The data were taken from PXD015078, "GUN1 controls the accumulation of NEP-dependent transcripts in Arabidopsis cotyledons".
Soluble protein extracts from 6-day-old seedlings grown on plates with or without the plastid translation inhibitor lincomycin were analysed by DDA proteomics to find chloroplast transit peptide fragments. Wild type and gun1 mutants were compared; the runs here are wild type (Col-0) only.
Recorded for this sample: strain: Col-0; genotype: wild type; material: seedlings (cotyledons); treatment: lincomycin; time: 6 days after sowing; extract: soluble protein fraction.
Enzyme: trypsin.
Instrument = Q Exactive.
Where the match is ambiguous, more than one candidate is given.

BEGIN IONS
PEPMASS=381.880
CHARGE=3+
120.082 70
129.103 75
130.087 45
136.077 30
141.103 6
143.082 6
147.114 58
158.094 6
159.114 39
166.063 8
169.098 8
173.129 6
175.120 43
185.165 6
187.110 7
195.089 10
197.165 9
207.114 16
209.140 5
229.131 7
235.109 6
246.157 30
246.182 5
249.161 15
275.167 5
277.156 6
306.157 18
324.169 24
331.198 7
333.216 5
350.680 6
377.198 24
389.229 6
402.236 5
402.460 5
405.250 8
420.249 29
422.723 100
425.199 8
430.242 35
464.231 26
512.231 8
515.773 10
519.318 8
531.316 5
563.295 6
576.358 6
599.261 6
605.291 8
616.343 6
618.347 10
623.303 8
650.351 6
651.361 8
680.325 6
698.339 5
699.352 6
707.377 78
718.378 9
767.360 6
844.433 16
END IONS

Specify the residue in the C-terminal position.
Lysine, K.

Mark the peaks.
y1 +K = 147.114, y2 +V = 246.182, y3 +S = 333.216, y4 +S = 420.249, y5 +V = 519.318, y6 +M = 650.351, y7 +G = 707.377, y8 +H = 844.433, y8++ = 422.723, y10++ +SV = 515.773, y1-H2O = 129.103, y1-NH3 = 130.087, y4-H2O = 402.236, a2 = 173.129, internal SVH-H2O = 306.157, internal SVH = 324.169, internal VHGM = 425.199

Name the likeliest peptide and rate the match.
LSVHGMVSSVK
Estimated probability: 0.99